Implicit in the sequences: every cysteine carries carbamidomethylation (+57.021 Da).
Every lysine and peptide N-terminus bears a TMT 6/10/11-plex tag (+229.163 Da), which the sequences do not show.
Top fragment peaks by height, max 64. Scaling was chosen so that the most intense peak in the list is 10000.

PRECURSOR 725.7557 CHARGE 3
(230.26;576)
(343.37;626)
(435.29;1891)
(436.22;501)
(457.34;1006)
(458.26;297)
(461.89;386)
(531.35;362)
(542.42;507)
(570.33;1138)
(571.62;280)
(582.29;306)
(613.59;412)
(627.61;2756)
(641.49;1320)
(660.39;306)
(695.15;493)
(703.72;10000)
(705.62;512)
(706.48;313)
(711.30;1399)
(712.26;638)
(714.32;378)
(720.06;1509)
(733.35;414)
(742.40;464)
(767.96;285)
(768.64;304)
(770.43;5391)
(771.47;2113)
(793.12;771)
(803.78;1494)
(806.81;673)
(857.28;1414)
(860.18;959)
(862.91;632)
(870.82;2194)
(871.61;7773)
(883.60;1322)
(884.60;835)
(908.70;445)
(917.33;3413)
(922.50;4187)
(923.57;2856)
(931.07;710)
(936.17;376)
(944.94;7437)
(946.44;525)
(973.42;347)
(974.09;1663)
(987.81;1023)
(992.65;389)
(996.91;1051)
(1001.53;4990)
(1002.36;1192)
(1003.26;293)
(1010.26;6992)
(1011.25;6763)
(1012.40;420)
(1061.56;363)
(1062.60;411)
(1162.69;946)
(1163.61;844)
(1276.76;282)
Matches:
1. LNIAELLTRPNFEFIR, probability 0.99
Calculated mass: 2174.2415 Da
Mass error: +1.7 ppm
Backbone bonds with an ion: 12 of 15
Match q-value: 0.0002
Source protein: UDP-glucuronic acid decarboxylase 1 (PAPYR_10609, A0ABQ8U5L2)
Location: 52-67
Residues the ladder does not order: L7-R9, P10-N11
What each peak is: 343.37 b1, 435.29 y3, 436.22 y3 M+1, 457.34 b2, 458.26 b2 M+1, 461.89 y7^2, 542.42 a3, 570.33 b3, 627.61 b9^2, 641.49 b4, 703.72 y11^2, 711.30 y5, 712.26 y5 M+1, 720.06 prec-18^3, 767.96 y12^2, 770.43 b5, 771.47 b5 M+1, 803.78 y13^2, 806.81 b12^2, 860.18 y14^2, 870.82 b13^2, 883.60 b6, 884.60 b6 M+1, 917.33 y15^2, 922.50 y7, 923.57 y7 M+1, 944.94 b14^2, 1001.53 b15^2, 1061.56 y8-17, 1162.69 y9-17, 1163.61 y9-17 M+1

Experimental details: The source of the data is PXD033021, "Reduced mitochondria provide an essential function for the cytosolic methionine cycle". Sample source (organism): Paratrimastix pyriformis. Sample details: material: cells; tmt channels: differential centrifugation subcellular fractions (LOPIT). The digestion used trypsin. Peptides were fragmented with CID and the spectra were recorded on Orbitrap Fusion. Fragment tolerance: 0.5 m/z.